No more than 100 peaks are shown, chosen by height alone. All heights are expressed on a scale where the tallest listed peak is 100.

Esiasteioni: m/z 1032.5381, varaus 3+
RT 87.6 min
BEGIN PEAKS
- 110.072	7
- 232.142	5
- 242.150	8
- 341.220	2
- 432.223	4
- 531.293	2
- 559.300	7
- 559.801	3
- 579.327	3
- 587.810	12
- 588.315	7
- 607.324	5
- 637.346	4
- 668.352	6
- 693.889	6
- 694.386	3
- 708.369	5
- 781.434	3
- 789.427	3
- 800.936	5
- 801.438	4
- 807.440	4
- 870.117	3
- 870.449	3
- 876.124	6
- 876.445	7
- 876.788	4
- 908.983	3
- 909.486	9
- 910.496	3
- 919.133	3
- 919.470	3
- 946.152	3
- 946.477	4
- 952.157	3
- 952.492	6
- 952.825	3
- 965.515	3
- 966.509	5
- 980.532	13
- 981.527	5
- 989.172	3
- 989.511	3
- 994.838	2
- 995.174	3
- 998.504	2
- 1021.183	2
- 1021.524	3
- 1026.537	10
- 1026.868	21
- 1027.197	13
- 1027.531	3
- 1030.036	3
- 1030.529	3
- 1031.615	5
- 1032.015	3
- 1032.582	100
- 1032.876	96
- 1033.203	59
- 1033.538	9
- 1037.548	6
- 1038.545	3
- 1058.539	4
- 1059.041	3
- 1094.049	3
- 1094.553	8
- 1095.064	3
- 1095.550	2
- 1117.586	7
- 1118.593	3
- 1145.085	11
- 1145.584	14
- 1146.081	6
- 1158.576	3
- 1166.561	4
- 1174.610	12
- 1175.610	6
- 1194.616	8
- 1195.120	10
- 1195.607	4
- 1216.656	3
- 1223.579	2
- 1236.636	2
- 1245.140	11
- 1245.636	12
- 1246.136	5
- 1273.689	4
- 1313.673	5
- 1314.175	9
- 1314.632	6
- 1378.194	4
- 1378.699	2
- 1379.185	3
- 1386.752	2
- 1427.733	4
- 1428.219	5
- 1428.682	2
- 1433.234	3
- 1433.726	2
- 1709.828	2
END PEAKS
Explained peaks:
110.072 → imm(H)
232.142 → y2
242.150 → b2
341.220 → b3
432.223 → y4
531.293 → y5
579.327 → a5
587.810 → y10^2
588.315 → y10^2 13C
607.324 → b5
637.346 → y11^2
668.352 → y6
693.889 → y12^2
694.386 → y12^2 13C
708.369 → b6
781.434 → y7
789.427 → b7-H2O
800.936 → y14^2
801.438 → y14^2 13C
807.440 → b7
908.983 → y16^2
909.486 → y8
910.496 → y8 13C
919.133 → y24^3
919.470 → y24^3 13C
952.157 → y25^3
952.492 → y25^3 13C
952.825 → y25^3 13C2
965.515 → y17^2
980.532 → y9
981.527 → y9 13C
994.838 → y26^3
995.174 → y26^3 13C
1026.537 → precursor-H2O^3
1026.868 → precursor-NH3^3
1027.197 → precursor-NH3^3 13C
1027.531 → precursor-NH3^3 13C2
1030.036 → y18^2
1030.529 → y18^2 13C
1037.548 → b9
1038.545 → b9 13C
1058.539 → b18^2
1059.041 → b18^2 13C
1094.049 → b19^2
1094.553 → y19^2
1095.064 → y19^2 13C
1145.085 → y20^2
1145.584 → y20^2 13C
1146.081 → y20^2 13C2
1166.561 → b10
1174.610 → y10
1175.610 → y10 13C
1194.616 → y21^2
1195.120 → y21^2 13C
1236.636 → y22-NH3^2
1245.140 → y22^2
1245.636 → y22^2 13C
1246.136 → y22^2 13C2
1273.689 → y11
1313.673 → y23^2
1314.175 → y23^2 13C
1378.194 → y24^2
1378.699 → y24^2 13C
1386.752 → y12
1427.733 → y25^2
1709.828 → b15
Potential peptides:
1. LQVEHTVTEEITDVDLVH(+57.02)AQIHVAEGR (75%)

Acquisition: Taxon: Homo sapiens. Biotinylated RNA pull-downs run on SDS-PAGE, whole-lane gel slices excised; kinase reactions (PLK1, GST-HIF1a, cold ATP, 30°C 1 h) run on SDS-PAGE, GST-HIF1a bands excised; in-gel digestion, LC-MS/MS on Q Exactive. Conditions of this sample: material: RNA pull-down eluate; treatment: bait: biotinylated antisense HILPS RNA (control). The protease here was trypsin. The instrument in this experiment was Q Exactive; ions were fragmented by HCD.